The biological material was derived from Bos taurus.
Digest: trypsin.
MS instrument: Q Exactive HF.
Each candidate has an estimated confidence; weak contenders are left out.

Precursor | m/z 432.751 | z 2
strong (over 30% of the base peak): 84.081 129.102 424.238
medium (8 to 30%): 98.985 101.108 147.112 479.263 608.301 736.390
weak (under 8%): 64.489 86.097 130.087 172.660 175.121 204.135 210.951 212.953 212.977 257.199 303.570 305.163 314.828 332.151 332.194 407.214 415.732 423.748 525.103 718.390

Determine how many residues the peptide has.
Number of residues: 7.

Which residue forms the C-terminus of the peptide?
Lysine, symbol K.

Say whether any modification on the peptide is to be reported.
No modifications to list.

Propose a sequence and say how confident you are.
KKEFGQK
Certainty: 0.99

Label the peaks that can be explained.
84.081 = immonium K-NH3; 101.108 = a1+; 129.102 = y1-H2O+; 130.087 = y1-NH3+; 147.112 = y1+; 257.199 = b2+; 332.194 = y3+; 423.748 = p-H2O++; 424.238 = p-NH3++; 479.263 = y4+; 608.301 = y5+; 718.390 = b6+; 736.390 = y6+